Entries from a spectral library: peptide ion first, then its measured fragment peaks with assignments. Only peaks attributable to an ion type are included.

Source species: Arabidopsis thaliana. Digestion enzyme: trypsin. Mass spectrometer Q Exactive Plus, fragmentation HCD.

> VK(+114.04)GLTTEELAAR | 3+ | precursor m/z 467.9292
- 102.055 90 "immonium E"
- 175.119 100 "y1"
- 246.155 27 "y2"
- 317.192 82 "y3"
- 430.277 70 "y4"
- 559.323 69 "y5"
- 688.357 26 "y6"
ID confidence: 0.99

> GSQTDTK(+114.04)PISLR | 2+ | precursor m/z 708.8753
- 101.071 38 "immonium Q"
- 127.050 9 "b2-H2O"
- 175.119 18 "y1"
- 216.096 9 "int. SQ"
- 255.108 9 "b3-H2O"
- 273.118 7 "b3"
- 374.161 6 "b4"
- 375.235 22 "y3"
- 572.817 9 "y9^2"
- 585.371 100 "y5"
- 627.842 20 "y10-H2O^2"
- 699.875 22 "prec-H2O^2"
- 814.371 10 "b7-H2O"
- 827.506 20 "y6"
- 832.381 14 "b7"
- 928.562 36 "y7"
- 1043.586 36 "y8"
- 1144.638 43 "y9"
ID confidence: 0.99